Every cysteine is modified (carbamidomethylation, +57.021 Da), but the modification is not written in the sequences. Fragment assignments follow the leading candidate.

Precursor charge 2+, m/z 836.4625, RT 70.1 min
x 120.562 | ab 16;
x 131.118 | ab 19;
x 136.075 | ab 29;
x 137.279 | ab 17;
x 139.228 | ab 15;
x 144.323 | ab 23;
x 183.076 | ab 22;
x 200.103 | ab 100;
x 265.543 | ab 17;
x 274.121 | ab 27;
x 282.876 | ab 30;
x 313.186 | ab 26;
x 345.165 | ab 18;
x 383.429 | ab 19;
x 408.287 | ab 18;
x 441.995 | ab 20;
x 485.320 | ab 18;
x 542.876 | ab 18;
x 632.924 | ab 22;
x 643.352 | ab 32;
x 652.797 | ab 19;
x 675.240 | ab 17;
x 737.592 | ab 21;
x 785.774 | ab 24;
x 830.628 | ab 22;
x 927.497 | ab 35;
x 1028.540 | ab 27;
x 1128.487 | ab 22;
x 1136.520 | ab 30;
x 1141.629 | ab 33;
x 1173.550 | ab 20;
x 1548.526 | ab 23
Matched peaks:
200.103: b2
927.497: y8
1141.629: y10
643.352: y5
1028.540: y9
313.186: b3
183.076: b2-NH3
Proposed sequence: AQLFALTGVQPDRQK (prob. 90%)
Modified residues: none
Calculated mass: 1670.9104 Da
Mass error: +0.0 ppm
Explained intensity: 34%
Bonds covered: 6 of 14
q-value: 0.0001
From protein: Ubiquitin carboxyl-terminal hydrolase (USP14, A0A671Y160)
Position in protein: 31-45
Species: Sparus aurata
Precursor neutral mass: 1670.910 Da
Residues whose order the peaks leave open: A1-Q2, F4-A5, G8-Q10, P11-K15

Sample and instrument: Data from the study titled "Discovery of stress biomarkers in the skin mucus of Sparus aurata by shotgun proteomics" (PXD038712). In terms of species, the sample is from Sparus aurata. Sample details: material: skin mucus; treatment: hypoxia. The proteins were cleaved with trypsin. Spectra from Q Exactive.